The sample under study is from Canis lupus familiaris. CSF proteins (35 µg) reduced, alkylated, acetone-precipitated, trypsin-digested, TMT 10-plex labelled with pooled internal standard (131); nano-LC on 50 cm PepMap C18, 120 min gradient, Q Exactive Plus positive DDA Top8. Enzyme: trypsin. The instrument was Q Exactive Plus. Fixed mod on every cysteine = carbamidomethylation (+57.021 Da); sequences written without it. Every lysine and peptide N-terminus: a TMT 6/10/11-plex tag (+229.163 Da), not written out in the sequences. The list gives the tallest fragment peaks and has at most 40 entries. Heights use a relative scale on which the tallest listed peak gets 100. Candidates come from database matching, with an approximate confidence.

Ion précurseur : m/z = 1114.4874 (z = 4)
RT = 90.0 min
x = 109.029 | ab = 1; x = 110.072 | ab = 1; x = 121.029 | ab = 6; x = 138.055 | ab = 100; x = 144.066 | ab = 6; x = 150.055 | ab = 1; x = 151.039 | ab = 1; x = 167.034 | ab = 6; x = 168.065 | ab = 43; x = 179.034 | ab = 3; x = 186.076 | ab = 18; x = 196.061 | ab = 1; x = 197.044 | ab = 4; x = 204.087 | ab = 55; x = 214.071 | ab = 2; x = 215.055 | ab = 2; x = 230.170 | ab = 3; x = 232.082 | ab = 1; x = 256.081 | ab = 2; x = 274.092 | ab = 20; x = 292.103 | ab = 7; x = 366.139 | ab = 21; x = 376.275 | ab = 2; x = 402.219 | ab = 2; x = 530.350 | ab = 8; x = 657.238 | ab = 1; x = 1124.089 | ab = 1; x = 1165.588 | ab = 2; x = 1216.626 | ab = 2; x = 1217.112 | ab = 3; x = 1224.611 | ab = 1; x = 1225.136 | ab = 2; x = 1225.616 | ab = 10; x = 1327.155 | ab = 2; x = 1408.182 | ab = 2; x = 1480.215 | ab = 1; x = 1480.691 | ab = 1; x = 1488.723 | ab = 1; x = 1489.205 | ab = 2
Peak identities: -
Candidate peptides: no confident match